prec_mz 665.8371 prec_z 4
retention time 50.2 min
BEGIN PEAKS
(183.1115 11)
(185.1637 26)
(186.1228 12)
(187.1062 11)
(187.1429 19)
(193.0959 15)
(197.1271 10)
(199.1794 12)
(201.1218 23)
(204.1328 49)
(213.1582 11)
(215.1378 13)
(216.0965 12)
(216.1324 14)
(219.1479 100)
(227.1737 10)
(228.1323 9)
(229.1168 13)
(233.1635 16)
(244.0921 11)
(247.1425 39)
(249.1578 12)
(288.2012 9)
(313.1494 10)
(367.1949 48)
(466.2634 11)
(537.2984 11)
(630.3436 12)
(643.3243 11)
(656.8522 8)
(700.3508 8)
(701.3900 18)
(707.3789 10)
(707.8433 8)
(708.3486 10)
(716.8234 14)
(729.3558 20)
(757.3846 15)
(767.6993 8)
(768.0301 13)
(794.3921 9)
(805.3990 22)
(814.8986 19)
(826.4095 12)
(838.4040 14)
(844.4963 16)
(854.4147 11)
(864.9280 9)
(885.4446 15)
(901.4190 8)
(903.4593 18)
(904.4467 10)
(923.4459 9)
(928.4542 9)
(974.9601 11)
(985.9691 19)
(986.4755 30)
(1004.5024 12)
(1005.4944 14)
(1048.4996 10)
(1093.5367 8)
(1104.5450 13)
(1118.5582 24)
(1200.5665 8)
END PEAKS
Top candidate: VFLDSKDQVDVEGRTDTFAAVYGK - 99%
Modified residues: none
Molecular formula: C118H182N30O40
Theoretical neutral mass: 2659.3130 Da
Share of listed intensity explained: 56%
Observed mass: 2659.319 Da
Order taken from the database: Q8-V9, G13-A19, G23-K24
Ion assignments: y2-H2O 186.1228 | y2-NH3 187.1062 | int LD-CO 201.1218 | y2 204.1328 | int DQ-CO 216.0965 | int SK 216.1324 | a2 219.1479 | int QV 228.1323 | int LD 229.1168 | int DQ 244.0921 | b2 247.1425 | y3 367.1949 | y4 466.2634 | y5 537.2984 | y12 2+ 643.3243 | y19 3+ 700.3508 | y13 2+ 707.8433 | y13 2+ isotope 708.3486 | y20 3+ 729.3558 | y14 2+ 757.3846 | y21 3+ 767.6993 | y21 3+ isotope 768.0301 | b7 805.3990 | y15 2+ 814.8986 | y23 3+ 854.4147 | y17 2+ 928.4542 | y18 2+ 985.9691 | y18 2+ isotope 986.4755 | y20 2+ 1093.5367

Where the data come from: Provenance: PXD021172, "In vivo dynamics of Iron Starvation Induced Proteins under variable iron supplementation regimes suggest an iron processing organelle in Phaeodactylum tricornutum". The sample material stems from Phaeodactylum tricornutum. Protease used: trypsin. Data were collected on Q Exactive Plus.